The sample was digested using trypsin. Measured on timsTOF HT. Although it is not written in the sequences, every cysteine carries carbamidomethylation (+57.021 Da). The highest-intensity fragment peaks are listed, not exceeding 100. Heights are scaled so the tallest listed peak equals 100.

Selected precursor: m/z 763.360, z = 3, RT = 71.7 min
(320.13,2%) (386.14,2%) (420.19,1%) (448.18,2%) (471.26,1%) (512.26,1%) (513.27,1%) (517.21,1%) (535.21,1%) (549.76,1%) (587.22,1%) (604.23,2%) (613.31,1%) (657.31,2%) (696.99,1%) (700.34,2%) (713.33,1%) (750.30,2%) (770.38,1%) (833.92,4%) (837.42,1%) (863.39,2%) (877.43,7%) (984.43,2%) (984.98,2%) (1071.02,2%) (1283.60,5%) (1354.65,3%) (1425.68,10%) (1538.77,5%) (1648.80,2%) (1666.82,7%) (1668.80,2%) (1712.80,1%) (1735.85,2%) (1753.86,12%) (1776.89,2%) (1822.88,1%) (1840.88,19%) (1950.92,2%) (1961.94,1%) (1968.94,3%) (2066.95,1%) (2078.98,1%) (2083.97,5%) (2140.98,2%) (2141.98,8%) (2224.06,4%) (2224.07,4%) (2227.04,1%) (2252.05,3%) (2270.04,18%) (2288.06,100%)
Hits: {"FGDQSAQIAAW(+15.99)IM(+15.99)HSTPMHK": 0.98}
Formula: C100H150N28O30S2 | Calculated mass: 2287.0514 Da | Observed mass: 2287.058 Da | Order taken from the database: A6-I12, P17-H19
Identified fragments: 2288.06: prec, 1840.88: y16, 1753.86: y15, 2141.98: b19, 877.43: y15 2+, 2083.97: y18, 1968.94: y17, 984.98: y17 2+, 1071.02: y19 2+, 984.43: y8, 320.13: b3, 448.18: b4, 700.34: y6, 2140.98: y19, 1950.92: y17-H2O, 1776.89: y16-CH4SO, 1735.85: y15-H2O, 1822.88: y16-H2O, 2066.95: y18-NH3, 512.26: y4, 1712.80: b16-CH4SO, 517.21: b5-H2O, 420.19: a4, 613.31: y5, 535.21: b5, 837.42: y7